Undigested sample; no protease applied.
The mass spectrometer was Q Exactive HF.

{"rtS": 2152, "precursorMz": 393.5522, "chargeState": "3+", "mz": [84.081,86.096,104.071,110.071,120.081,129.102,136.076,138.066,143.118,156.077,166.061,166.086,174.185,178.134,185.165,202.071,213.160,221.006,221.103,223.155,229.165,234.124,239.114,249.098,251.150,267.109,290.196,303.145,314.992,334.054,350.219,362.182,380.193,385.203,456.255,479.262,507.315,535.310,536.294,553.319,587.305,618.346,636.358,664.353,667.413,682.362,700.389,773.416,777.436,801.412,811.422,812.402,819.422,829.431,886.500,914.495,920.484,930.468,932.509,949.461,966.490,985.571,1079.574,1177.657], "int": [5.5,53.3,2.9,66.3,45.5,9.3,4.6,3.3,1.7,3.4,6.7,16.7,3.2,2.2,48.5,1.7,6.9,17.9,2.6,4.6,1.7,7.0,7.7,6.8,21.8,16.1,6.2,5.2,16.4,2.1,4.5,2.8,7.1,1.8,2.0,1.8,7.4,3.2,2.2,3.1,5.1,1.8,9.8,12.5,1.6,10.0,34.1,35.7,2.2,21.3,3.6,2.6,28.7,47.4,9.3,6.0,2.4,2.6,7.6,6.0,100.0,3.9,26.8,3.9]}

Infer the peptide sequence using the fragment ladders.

A precursor at m/z 393.5522 with charge 3+ means a neutral mass of 1177.635 Da.

From the C-terminus, the y series, with water plus one proton (19.018) as its origin:
y1 166.086: +147.068 = F
y2 303.145: +137.059 = H
y4 587.305: +284.160 = possibly Q + R (order not shown)
y5 700.389: +113.084 = L/I
y6 829.431: +129.042 = E
y7 966.490: +137.059 = H
y8 1079.574: +113.084 = L/I
Subtract the last y ion from the whole peptide (MH+): 99.07 = V

Here is the b series, read from the N-terminus and starting from a proton (1.007):
b2 213.160: +212.153 = possibly L/I + V (order not shown)
b3 350.219: +137.059 = H
b4 479.262: +129.043 = E

Putting the steps together: VLHEL[284.160]HF. This is not a full sequence. Each L may be isoleucine.

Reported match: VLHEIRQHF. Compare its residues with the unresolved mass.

284.160: RQ, 284.160 by calculation
Whole peptide: calculated 1177.636 Da, measured 1177.635.

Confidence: secure, 99%
Fragment ions: L/I immonium (86.10), H immonium (110.07), F immonium (120.08), y1 (166.09), a2 (185.17), b2 (213.16), int. LH-CO (223.16), int. HE-CO (239.11), int. HE-H2O (249.10), int. LH (251.15), int. HE (267.11), y2 (303.15), b3 (350.22), int. LHE-H2O (362.18), int. LHE (380.19), b4 (479.26), int. IRQH (535.31), int. HEIR (536.29), y4 (587.31), y5 (700.39), y6-H2O (811.42), y6-NH3 (812.40), y6 (829.43), y7-NH3 (949.46), y7 (966.49), y8 (1079.57)